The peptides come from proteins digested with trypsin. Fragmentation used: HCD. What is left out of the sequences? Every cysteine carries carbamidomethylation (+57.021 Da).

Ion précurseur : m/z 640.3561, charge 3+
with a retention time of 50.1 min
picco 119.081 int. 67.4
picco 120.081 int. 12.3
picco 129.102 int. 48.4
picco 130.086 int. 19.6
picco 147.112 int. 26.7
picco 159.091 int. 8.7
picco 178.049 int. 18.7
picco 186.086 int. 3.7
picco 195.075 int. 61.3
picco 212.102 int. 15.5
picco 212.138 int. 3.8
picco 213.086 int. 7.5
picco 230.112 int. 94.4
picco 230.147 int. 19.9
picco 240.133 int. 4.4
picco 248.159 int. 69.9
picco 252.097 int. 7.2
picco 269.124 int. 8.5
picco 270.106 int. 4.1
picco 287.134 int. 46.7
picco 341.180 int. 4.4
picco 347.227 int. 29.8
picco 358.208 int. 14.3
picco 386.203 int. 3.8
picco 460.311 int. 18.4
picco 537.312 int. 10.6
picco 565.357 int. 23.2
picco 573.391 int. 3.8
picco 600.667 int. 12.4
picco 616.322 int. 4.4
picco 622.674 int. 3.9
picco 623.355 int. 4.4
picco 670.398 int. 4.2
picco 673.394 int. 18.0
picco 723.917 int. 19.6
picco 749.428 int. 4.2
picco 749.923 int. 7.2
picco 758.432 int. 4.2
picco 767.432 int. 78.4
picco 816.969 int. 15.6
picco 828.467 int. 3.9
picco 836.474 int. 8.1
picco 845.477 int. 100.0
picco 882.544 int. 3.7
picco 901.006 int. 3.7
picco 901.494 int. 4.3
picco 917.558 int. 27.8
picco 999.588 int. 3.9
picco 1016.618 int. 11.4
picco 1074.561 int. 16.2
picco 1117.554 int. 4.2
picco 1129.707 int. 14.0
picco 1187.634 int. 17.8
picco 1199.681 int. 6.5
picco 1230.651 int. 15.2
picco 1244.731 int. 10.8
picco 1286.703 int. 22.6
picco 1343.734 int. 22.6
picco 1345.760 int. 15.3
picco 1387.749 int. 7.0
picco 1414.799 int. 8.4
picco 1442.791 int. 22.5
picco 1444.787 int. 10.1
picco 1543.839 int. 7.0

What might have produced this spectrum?
- TQGVSTTDLVGRMLLVTK: 99%

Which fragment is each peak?
129.102 is y1-H2O, 130.086 is y1-NH3, 147.112 is y1, 186.086 is int QG, 212.102 is b2-H2O, 213.086 is b2-NH3, 230.112 is b2, 230.147 is y2-H2O, 248.159 is y2, 269.124 is b3-H2O, 270.106 is b3-NH3, 287.134 is b3, 347.227 is y3, 358.208 is a4, 386.203 is b4, 460.311 is y4, 565.357 is y10²⁺, 573.391 is y5, 673.394 is y12²⁺, 723.917 is y13²⁺, 758.432 is y14-H2O²⁺, 767.432 is y14²⁺, 816.969 is y15²⁺, 836.474 is y16-H2O²⁺, 845.477 is y16²⁺, 917.558 is y8, 999.588 is y9-NH3, 1016.618 is y9, 1129.707 is y10, 1244.731 is y11

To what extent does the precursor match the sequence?
Theory gives m/z 640.3592; the error is then -4.8 ppm.

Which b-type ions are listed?
b2, b3 and b4.

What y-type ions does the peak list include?
y1, y2, y3, y4, y5, y8, y9, y10, y11, y12, y13, y14, y15 and y16.